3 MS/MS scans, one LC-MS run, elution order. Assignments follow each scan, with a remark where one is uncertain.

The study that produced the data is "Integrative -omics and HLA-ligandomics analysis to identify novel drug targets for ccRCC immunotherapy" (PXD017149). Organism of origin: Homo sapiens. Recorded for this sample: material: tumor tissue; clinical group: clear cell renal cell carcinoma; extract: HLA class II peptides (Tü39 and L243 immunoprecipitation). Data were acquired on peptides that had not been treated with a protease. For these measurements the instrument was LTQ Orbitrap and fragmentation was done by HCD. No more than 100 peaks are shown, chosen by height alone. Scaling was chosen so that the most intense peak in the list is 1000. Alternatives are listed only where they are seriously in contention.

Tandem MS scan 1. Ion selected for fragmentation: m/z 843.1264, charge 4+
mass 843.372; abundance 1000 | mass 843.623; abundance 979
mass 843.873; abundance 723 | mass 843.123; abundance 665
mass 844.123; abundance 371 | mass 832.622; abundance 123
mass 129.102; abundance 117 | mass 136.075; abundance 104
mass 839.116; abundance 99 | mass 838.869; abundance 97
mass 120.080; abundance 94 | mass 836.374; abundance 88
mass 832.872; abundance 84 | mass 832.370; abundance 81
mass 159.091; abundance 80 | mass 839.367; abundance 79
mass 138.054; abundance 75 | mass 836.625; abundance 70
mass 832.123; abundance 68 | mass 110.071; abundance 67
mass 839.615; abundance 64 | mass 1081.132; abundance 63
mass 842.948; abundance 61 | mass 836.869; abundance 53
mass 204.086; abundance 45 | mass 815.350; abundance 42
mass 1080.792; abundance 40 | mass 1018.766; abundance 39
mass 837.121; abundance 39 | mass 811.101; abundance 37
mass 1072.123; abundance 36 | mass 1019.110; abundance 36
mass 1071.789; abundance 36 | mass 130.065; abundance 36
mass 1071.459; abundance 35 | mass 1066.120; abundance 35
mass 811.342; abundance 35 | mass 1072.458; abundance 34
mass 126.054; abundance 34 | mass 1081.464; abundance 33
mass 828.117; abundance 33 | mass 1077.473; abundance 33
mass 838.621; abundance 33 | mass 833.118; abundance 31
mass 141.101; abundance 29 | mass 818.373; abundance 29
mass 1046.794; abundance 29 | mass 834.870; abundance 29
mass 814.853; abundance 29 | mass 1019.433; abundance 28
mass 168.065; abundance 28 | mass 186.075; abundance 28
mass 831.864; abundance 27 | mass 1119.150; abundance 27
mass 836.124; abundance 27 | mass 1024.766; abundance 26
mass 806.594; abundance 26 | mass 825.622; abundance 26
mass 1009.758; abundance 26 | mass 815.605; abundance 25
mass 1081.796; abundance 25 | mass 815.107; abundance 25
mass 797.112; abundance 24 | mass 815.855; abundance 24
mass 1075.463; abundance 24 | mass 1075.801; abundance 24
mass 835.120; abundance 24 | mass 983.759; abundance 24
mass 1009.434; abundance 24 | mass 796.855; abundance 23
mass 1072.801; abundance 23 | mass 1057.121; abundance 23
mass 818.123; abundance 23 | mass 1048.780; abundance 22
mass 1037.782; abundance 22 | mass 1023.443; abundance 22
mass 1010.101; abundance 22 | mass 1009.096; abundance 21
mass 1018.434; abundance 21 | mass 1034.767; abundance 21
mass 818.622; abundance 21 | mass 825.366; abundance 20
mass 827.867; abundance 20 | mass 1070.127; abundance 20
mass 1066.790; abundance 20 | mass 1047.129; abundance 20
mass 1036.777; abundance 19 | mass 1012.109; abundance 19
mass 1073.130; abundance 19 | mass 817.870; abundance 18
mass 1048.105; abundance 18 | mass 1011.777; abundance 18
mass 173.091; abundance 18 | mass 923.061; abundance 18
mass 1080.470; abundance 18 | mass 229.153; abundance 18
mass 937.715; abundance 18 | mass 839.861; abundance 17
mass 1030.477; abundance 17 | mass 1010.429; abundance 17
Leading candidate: not identified

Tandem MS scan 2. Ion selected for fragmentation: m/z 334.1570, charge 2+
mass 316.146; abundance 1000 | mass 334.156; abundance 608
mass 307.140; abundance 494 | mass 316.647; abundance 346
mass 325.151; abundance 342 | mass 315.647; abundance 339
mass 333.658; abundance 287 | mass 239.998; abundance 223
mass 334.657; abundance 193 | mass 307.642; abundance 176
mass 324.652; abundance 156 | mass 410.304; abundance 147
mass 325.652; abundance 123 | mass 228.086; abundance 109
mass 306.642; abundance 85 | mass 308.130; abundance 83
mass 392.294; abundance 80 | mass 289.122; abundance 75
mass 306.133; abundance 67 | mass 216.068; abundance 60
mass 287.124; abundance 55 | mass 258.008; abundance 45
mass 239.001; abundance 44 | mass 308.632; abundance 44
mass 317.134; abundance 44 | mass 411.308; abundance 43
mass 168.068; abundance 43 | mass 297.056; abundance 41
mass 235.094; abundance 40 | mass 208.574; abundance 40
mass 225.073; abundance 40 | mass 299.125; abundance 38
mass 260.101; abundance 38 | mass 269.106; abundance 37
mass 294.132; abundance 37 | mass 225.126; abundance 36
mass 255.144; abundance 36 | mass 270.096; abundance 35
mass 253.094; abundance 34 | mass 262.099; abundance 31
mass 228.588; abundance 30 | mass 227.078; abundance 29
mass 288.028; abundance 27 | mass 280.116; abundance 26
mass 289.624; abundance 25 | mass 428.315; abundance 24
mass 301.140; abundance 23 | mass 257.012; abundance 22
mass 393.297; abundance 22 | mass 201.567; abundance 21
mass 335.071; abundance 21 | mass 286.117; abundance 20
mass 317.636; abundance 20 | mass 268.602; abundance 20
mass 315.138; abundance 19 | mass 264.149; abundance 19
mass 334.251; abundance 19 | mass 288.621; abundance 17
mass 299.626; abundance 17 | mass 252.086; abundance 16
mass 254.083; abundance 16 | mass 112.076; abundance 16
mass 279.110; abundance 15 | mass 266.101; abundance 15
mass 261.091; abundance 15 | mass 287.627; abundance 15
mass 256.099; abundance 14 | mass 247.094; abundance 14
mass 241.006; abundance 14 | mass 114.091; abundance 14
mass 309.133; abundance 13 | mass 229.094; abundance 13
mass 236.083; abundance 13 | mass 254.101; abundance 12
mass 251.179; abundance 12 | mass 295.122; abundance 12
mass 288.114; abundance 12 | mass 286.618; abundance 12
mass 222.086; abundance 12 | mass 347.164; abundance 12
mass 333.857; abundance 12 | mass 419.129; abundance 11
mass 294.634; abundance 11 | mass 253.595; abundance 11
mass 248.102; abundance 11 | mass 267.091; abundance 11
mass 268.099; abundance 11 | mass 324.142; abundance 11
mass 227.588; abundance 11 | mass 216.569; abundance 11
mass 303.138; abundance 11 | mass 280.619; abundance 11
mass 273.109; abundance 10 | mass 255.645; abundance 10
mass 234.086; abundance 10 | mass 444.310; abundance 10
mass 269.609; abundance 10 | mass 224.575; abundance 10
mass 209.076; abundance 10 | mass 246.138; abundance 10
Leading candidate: unknown

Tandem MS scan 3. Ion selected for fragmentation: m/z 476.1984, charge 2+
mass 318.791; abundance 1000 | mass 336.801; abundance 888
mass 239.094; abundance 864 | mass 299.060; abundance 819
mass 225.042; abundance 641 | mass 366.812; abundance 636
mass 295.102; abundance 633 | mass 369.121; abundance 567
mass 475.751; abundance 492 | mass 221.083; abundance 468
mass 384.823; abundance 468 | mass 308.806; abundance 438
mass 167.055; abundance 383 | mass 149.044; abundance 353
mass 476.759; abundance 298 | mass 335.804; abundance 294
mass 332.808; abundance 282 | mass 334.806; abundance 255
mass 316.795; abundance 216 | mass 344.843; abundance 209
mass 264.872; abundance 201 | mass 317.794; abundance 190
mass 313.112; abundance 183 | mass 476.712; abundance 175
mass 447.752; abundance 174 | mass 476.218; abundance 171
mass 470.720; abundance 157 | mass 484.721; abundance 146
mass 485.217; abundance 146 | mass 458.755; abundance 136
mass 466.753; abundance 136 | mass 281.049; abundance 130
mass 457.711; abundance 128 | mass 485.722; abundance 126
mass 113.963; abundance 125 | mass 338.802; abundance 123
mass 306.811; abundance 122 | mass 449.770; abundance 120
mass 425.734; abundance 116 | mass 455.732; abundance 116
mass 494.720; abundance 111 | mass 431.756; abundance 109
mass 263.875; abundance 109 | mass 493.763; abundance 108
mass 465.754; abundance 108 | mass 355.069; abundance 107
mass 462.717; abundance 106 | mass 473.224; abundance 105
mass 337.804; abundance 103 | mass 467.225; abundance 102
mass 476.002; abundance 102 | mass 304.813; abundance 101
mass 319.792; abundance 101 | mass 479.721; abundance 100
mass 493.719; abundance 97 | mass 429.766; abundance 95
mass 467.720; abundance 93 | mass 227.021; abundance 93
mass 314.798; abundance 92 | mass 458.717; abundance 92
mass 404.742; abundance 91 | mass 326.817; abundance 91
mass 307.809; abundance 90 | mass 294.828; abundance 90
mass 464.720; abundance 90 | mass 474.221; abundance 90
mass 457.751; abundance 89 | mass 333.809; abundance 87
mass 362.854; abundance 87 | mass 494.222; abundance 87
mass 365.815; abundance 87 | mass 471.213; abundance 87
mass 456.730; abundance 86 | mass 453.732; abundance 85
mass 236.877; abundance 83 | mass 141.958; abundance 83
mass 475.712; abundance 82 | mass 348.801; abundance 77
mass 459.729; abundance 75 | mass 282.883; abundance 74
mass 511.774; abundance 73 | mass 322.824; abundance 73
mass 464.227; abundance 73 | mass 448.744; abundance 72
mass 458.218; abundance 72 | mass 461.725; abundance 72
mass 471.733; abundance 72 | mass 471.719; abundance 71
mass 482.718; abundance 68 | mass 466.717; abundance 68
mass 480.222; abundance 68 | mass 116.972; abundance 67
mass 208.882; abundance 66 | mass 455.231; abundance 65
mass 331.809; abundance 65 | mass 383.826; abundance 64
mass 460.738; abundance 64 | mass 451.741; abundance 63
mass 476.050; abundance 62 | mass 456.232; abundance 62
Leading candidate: no peptide assigned